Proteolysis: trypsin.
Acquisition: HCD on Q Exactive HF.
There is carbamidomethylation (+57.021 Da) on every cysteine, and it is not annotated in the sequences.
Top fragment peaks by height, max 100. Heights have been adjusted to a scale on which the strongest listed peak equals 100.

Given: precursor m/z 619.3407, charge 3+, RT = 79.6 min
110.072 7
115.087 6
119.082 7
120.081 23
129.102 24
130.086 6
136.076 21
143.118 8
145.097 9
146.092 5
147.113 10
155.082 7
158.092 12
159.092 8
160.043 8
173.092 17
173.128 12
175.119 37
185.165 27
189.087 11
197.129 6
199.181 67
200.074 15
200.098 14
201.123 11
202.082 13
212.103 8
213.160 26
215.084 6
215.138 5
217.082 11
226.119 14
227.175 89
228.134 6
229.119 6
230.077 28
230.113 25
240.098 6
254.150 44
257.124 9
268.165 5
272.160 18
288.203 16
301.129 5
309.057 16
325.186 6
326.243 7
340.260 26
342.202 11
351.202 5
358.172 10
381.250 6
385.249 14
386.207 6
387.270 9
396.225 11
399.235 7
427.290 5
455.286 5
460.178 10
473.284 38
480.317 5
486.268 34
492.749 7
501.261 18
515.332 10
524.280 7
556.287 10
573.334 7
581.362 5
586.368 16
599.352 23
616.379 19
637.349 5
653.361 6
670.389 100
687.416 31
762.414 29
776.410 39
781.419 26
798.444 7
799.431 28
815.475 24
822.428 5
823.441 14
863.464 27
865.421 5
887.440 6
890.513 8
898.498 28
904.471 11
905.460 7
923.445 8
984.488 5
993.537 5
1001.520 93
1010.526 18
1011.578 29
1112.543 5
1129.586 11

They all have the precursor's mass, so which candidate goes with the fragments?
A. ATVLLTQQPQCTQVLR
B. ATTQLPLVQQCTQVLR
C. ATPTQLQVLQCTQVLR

A. Count of matched b and y ions: 13 for A, 8 for B and 8 for C.

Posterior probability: 99%
Annotated peaks:
* 175.119 = y1
* 288.203 = y2
* 387.270 = y3
* 515.332 = y4
* 616.379 = y5
* 776.410 = y6
* 904.471 = y7
* 1001.520 = y8
* 501.261 = y8 2+
* 1129.586 = y9
* 173.092 = b2
* 272.160 = b3
* 385.249 = b4
* 158.092 = y1-NH3
* 599.352 = y5-NH3
* 887.440 = y7-NH3
* 984.488 = y8-NH3
* 492.749 = y8-NH3 2+
* 1112.543 = y9-NH3
* 556.287 = y9-H2O 2+
* 155.082 = b2-H2O
* 254.150 = b3-H2O
* 480.317 = b5-H2O
* 581.362 = b6-H2O
* 145.097 = a2
* 326.243 = int. VLL
* 358.172 = int. TQQ
* 427.290 = int. TVLL
Probably co-isolated: LLLVEPGLQQK, 2+, precursor 619.38. Ions: y1 147.113, b2 227.175, b3 340.260, y5 573.334, y6 670.389, y7 799.431, y8 898.498, y9 1011.578